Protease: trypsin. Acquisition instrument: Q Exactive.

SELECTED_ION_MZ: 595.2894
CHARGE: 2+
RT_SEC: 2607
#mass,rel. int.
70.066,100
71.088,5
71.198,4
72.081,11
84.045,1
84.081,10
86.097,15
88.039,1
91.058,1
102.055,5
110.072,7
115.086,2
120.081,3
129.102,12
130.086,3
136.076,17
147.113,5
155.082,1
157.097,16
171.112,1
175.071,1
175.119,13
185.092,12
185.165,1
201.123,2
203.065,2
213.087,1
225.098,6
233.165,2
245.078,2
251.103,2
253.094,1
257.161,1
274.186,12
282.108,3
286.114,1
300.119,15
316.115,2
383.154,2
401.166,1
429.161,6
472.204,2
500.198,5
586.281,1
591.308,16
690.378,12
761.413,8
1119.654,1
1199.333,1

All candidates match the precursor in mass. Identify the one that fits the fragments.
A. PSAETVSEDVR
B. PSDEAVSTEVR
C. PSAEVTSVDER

B (PSDEAVSTEVR). Looking at matched b and y ions, we get 3 for A, 9 for B and 2 for C.

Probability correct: 99%
Annotated peaks: y(1) 175.119 | y(2) 274.186 | y(5) 591.308 | y(6) 690.378 | y(7) 761.413 | b(2) 185.092 | b(3) 300.119 | b(4) 429.161 | b(5) 500.198 | y(2)-NH3 257.161 | b(3)-H2O 282.108 | a(2) 157.097 | a(4) 401.166 | a(5) 472.204 | precursor-H2O++ 586.281 | int AV 171.112 | int SD-CO 175.071 | int SD 203.065 | int DE 245.078 | int DEA 316.115 | imm. P 70.066 | imm. V 72.081 | imm. E-H2O 84.045 | imm. D 88.039 | imm. E 102.055